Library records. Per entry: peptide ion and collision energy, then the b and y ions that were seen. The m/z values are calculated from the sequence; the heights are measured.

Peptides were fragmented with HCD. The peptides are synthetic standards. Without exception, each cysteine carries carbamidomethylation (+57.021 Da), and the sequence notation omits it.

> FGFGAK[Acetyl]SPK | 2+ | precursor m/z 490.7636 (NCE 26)
147.113=2 <y1>; 205.097=39 <b2>; 244.166=10 <y2>
315.184=2 <y6++>; 331.198=14 <y3>; 352.166=7 <b3>
388.719=64 <y7++>; 409.187=3 <b4>; 417.229=3 <y8++>
480.224=2 <b5>; 501.303=16 <y4>; 572.340=19 <y5>
629.362=100 <y6>; 650.330=2 <b6>; 776.430=45 <y7>
833.452=69 <y8>

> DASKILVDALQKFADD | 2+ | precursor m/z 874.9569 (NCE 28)
134.045=3 <y1>; 187.071=10 <b2>; 249.072=14 <y2>
274.103=9 <b3>; 320.109=5 <y3>; 402.198=35 <b4>
457.253=3 <b9++>; 467.177=16 <y4>; 513.795=2 <b10++>
515.282=80 <b5>; 595.272=50 <y5>; 628.366=52 <b6>
641.872=5 <b12++>; 715.406=51 <b13++>; 723.331=22 <y6>
727.435=56 <b7>; 738.409=13 <y13++>; 750.925=54 <b14++>
781.925=15 <y14++>; 808.438=100 <b15++>; 817.443=29 <y15++>
836.415=19 <y7>; 842.462=31 <b8>; 907.452=38 <y8>
913.499=16 <b9>; 1022.479=48 <y9>; 1026.583=20 <b10>
1121.547=41 <y10>; 1154.642=27 <b11>; 1234.631=54 <y11>
1282.737=13 <b12>; 1347.715=22 <y12>; 1429.805=3 <b13>
1475.810=2 <y13>

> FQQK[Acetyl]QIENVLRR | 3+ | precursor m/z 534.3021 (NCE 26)
175.119=1 <y1>; 276.134=14 <b2>; 329.211=1 <y5++>
393.733=2 <y6++>; 404.193=1 <b3>; 450.275=3 <y7++>
514.304=9 <y8++>; 599.357=21 <y9++>; 663.386=100 <y10++>
727.415=18 <y11++>

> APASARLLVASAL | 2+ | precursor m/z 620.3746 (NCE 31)
132.102=43 <y1>; 169.097=31 <b2>; 203.139=77 <y2>
240.134=24 <b3>; 290.171=30 <y3>; 327.166=7 <b4>
334.198=4 <b7++>; 361.208=16 <y4>; 390.740=39 <b8++>
440.274=100 <b9++>; 460.277=7 <y5>; 475.793=57 <b10++>
519.309=43 <b11++>; 554.305=7 <b6>; 554.827=9 <b12++>
584.856=13 <y12++>; 667.389=14 <b7>; 780.473=70 <b8>
842.546=4 <y8>; 879.541=99 <b9>; 913.583=7 <y9>
950.578=81 <b10>; 1000.615=24 <y10>; 1037.610=63 <b11>
1071.652=33 <y11>; 1108.647=37 <b12>

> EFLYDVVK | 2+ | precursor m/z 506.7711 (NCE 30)
147.113=17 <y1>; 246.181=20 <y2>; 277.118=10 <b2>
312.174=1 <y5++>; 345.250=14 <y3>; 368.716=11 <y6++>
442.250=1 <y7++>; 460.277=49 <y4>; 623.340=100 <y5>
736.424=50 <y6>; 883.492=2 <y7>

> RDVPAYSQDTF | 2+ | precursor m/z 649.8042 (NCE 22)
166.086=26 <y1>; 267.134=56 <y2>; 272.135=4 <b2>
351.682=4 <b6++>; 371.204=71 <b3>; 382.161=12 <y3>
395.198=3 <b7++>; 459.227=3 <b8++>; 468.257=3 <b4>
510.219=11 <y4>; 516.741=23 <b9++>; 539.294=35 <b5>
567.265=100 <b10++>; 597.251=26 <y5>; 702.357=95 <b6>
760.315=8 <y6>; 789.389=28 <b7>; 831.352=1 <y7>
917.448=40 <b8>; 928.405=36 <y8>; 1032.474=56 <b9>
1133.522=19 <b10>

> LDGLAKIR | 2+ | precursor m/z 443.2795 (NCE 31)
175.119=25 <y1>; 229.118=28 <b2>; 244.171=9 <y4++>
286.140=42 <b3>; 288.203=13 <y2>; 300.713=8 <y5++>
329.224=76 <y6++>; 386.737=61 <y7++>; 399.224=2 <b4>
416.298=29 <y3>; 487.335=100 <y4>; 598.356=2 <b6>
600.419=11 <y5>; 657.441=83 <y6>; 711.440=2 <b7>
772.468=70 <y7>

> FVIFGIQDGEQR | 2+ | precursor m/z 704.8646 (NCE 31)
175.119=7 <y1>; 247.144=100 <b2>; 303.178=11 <y2>
360.228=27 <b3>; 366.667=2 <y6++>; 423.209=1 <y7++>
432.220=2 <y3>; 489.242=27 <y4>; 507.297=2 <b4>
525.254=12 <y9++>; 564.318=6 <b5>; 581.796=7 <y10++>
604.269=18 <y5>; 677.402=1 <b6>; 732.327=40 <y6>
845.411=15 <y7>; 902.433=79 <y8>; 1049.501=70 <y9>
1162.585=34 <y10>; 1261.654=1 <y11>

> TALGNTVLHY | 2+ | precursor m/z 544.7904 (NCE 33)
173.092=97 <b2>; 182.081=6 <y1>; 286.176=6 <b3>
319.140=88 <y2>; 343.198=2 <b4>; 432.224=37 <y3>
458.748=6 <y8++>; 531.293=15 <y4>; 632.340=16 <y5>
746.383=21 <y6>; 803.405=100 <y7>; 916.489=60 <y8>
987.526=6 <y9>

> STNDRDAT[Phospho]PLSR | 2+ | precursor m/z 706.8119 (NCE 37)
175.119=26 <y1>; 189.087=4 <b2>; 262.151=13 <y2>
375.235=3 <y3>; 472.288=100 <y4>; 498.237=6 <y8++>
574.258=6 <b5>; 689.285=30 <b6>; 724.339=5 <y6>
760.322=6 <b7>; 995.467=3 <y8>